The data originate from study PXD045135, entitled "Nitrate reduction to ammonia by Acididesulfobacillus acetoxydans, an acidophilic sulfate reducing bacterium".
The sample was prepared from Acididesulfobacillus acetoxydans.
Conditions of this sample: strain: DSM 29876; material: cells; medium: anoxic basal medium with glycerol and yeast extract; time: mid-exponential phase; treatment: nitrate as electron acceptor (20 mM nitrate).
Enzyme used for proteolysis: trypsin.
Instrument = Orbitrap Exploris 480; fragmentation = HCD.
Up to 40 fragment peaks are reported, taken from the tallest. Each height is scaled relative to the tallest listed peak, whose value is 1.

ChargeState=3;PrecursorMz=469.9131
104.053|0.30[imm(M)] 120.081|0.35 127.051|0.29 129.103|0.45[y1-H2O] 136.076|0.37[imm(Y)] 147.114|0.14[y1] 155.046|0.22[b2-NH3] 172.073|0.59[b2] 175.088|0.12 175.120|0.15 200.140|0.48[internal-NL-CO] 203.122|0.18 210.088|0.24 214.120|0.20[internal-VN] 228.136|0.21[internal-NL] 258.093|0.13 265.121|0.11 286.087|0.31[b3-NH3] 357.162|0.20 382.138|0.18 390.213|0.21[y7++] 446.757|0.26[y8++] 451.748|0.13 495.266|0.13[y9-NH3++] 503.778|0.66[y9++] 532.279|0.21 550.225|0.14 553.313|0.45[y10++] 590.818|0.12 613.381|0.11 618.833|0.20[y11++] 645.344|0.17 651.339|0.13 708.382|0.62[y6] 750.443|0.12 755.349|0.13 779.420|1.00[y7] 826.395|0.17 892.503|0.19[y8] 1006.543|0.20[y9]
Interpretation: GNMVNLAGYRGQK
Confidence: 0.99
Molecular formula: C59H98N20O18S; Bonds covered: 7 of 12; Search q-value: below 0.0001; Protein match: Alkyl hydroperoxide reductase subunit C-like protein (DEACI_2632, A0A8S0X5W7); Taxon: Acididesulfobacillus acetoxydans; Stretches of unproven order: G1-N2, G8-Q12